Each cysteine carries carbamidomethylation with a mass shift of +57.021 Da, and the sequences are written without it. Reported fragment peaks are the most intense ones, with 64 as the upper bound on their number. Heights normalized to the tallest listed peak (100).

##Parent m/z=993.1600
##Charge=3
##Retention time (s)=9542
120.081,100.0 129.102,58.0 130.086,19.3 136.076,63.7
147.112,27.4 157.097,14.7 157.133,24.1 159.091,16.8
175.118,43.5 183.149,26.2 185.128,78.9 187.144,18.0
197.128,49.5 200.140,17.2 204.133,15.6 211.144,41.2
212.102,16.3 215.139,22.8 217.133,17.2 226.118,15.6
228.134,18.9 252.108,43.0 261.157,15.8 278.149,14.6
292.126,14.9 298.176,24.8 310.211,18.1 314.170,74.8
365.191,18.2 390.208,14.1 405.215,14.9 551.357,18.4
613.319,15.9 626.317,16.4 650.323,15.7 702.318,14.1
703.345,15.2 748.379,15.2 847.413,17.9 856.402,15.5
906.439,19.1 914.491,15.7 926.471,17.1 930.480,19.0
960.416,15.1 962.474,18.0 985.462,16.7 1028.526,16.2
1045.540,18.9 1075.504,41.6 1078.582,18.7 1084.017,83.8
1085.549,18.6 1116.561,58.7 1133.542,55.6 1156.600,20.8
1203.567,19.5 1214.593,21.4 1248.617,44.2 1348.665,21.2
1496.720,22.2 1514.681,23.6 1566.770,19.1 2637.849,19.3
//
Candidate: LAQ[Deamidated]IEGVVPFGANNAFTMPLHMTFWGK
Probability correct: 0.99
PTMs: deamidation on Q3 | Explained intensity: 51% | Residues whose order the peaks leave open: L1-A2, I4-G6, P9-N14, T17-M18, P19-L20, H21-F24
Annotation:
  120.08 immonium F
  129.10 y1-H2O
  130.09 y1-NH3
  147.11 y1
  157.10 int(GV)
  157.13 a2
  159.09 immonium W
  183.15 int(PL-CO)
  185.13 b2
  197.13 int(VP)
  204.13 y2
  211.14 int(PL)
  314.17 b3
  390.21 y3
  613.32 b6
  748.38 y12 2+
  906.44 y7
  1075.50 y19-NH3 2+
  1084.02 y19 2+
  1116.56 y9
  1133.54 y20 2+
  1348.67 y11
  1566.77 y13

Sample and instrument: Source species: Homo sapiens. Recorded for this sample: run type: fraction series; strain: HEK293; material: cells; dose: 1 mg peptide; fraction: 04. The protease here was trypsin. Fragmentation was done with HCD.